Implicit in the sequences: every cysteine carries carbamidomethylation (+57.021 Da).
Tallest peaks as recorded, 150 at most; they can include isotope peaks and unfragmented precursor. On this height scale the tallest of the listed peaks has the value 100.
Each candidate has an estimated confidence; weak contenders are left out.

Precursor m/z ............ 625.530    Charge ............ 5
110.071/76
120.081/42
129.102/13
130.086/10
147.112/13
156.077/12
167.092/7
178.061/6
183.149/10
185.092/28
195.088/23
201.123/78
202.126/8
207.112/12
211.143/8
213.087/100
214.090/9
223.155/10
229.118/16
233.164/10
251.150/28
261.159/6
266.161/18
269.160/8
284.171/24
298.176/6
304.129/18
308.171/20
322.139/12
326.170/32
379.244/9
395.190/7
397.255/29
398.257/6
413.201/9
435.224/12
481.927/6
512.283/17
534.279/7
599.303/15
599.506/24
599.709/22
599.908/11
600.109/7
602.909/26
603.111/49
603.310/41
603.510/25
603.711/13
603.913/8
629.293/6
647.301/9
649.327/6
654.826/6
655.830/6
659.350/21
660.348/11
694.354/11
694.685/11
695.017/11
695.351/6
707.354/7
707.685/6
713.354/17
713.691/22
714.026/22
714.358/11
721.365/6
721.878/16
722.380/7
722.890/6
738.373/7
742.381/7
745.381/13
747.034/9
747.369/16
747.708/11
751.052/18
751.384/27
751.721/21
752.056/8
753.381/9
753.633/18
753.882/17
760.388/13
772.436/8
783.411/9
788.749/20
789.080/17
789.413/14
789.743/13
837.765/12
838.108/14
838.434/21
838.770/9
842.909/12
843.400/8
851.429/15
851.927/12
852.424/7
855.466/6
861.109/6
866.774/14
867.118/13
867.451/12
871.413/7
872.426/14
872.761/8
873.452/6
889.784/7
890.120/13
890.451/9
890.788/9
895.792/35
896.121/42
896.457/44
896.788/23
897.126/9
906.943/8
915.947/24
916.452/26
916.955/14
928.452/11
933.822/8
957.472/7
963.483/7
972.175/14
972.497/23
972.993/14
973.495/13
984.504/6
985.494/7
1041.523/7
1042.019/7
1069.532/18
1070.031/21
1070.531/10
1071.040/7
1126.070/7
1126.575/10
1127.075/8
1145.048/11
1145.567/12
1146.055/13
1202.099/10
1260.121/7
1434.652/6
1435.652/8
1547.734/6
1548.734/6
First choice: IPDISSFLLGHIEGSDMVRFHLFDIHK, high, 99%
Explained intensity: 57%; Protein match: Protein O-mannose kinase (POMK, Q9H5K3); Position in protein: 285-311; Precursor neutral mass: 3122.614 Da; Stretches of unproven order: G14-M17, V18-H21
Ion assignments: 147.112 = y1 +K; 284.171 = y2 +H; 397.255 = y3 +I; 512.283 = y4 +D; 659.350 = y5 +F; 772.436 = y6 +L; 851.429 = y14++; 915.947 = y15++ +E; 972.497 = y16++ +I; 694.354 = y17+++ +H; 1069.532 = y18++ +G; 713.354 = y18+++; 1126.070 = y19++ +L; 751.052 = y19+++; 788.749 = y20+++ +L; 837.765 = y21+++ +F; 866.774 = y22+++ +S; 895.792 = y23+++ +S; 602.909 = y26^5 +PDI; 211.143 = b2 +IP; 326.170 = b3 +D; 760.388 = b7; 906.943 = b17++; 129.102 = y1-H2O; 130.086 = y1-NH3; 266.161 = y2-H2O; 379.244 = y3-H2O; 842.909 = y14-NH3++; 963.483 = y16-H2O++; 742.381 = b7-H2O; 855.466 = b8-H2O; 183.149 = a2; 298.176 = a3; 304.129 = SSF-H2O internal; 308.171 = LGH internal; 322.139 = SSF internal; 413.201 = PDIS internal; 435.224 = ISSF internal; 647.301 = PDISSF internal; 110.071 = imm H; 120.081 = imm F; 398.257 = y3 13C; 603.111 = y26^5 13C; 603.310 = y26^5 13C2; 603.510 = y26^5 13C3; 660.348 = y5 13C; 694.685 = y17+++ 13C; 695.017 = y17+++ 13C2; 695.351 = y17+++ 13C3; 713.691 = y18+++ 13C; 714.026 = y18+++ 13C2; 714.358 = y18+++ 13C3; 751.384 = y19+++ 13C; 751.721 = y19+++ 13C2; 752.056 = y19+++ 13C3; 789.080 = y20+++ 13C; 789.413 = y20+++ 13C2; 789.743 = y20+++ 13C3; 851.927 = y14++ 13C; 852.424 = y14++ 13C2; 896.121 = y23+++ 13C; 896.457 = y23+++ 13C2; 896.788 = y23+++ 13C3; 916.452 = y15++ 13C; 916.955 = y15++ 13C2; 972.993 = y16++ 13C; 973.495 = y16++ 13C2; 1070.031 = y18++ 13C; 1070.531 = y18++ 13C2; 1071.040 = y18++ 13C3; 1126.575 = y19++ 13C; 1127.075 = y19++ 13C2

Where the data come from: The biological material was derived from Homo sapiens. The proteins underwent trypsin digestion. Fragmentation by HCD.